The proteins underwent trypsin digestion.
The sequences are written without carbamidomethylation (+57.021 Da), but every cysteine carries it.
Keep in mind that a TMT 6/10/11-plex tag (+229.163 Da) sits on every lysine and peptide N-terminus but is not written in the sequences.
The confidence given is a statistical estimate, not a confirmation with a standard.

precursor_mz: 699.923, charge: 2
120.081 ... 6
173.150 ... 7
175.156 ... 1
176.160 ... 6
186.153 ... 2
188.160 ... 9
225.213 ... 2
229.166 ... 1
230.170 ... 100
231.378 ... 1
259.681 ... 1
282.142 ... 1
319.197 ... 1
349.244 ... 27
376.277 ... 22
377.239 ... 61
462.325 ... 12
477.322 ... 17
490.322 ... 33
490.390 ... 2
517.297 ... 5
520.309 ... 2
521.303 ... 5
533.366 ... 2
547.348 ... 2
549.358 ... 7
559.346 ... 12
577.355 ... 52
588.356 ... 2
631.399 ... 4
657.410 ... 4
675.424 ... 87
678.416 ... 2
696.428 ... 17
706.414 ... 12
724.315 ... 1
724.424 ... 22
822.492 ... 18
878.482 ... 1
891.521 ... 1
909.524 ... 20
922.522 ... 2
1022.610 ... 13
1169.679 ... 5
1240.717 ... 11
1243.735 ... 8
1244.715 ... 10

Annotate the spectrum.
mz,ion
376.277,y1 +K
477.322,y2 +T
675.424,y4 +PT
822.492,y5 +F
909.524,y6 +S
1022.610,y7 +L
377.239,b1 +F
490.322,b2 +L
577.355,b3 +S
724.424,b4 +F
922.522,b6 +PT
657.410,y4-H2O
891.521,y6-H2O
559.346,b3-H2O
706.414,b4-H2O
349.244,a1
462.325,a2
549.358,a3
696.428,a4
120.081,F immonium
230.170,whole tag

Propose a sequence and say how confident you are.
- FLSFPTTK (prob. 99%)

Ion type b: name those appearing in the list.
b1, b2, b3, b4 and b6.

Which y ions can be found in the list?
y1, y2, y4, y5, y6 and y7.

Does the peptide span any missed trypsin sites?
No.